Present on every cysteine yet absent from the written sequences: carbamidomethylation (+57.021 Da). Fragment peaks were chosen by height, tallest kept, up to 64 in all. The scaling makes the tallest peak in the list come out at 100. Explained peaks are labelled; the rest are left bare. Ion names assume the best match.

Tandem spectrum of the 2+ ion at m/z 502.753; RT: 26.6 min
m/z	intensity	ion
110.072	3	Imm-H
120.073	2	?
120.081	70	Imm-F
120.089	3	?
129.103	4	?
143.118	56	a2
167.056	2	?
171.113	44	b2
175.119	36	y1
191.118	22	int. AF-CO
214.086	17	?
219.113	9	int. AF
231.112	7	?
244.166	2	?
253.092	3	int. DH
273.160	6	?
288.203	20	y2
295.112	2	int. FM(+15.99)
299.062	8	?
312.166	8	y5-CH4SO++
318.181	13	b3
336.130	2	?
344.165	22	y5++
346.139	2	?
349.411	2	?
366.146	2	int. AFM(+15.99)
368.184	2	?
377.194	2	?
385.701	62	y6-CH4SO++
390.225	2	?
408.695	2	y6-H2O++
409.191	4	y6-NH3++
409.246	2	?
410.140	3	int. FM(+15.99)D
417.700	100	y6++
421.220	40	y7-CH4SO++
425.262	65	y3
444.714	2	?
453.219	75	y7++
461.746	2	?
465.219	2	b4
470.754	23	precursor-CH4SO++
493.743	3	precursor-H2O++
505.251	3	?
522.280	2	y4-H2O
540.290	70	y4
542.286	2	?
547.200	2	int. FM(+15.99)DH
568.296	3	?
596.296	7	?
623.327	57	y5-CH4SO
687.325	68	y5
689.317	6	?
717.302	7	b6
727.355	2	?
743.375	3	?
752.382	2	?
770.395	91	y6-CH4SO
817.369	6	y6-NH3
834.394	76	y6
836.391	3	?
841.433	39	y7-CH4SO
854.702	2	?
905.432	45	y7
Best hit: VAFM(+15.99)DHIR (confidence 0.99)
Mods: oxidation on M4
Monoisotopic mass: 1003.4909 Da
Order taken from the database: none

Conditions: Sample: Homo sapiens. The spectra were recorded with HCD fragmentation.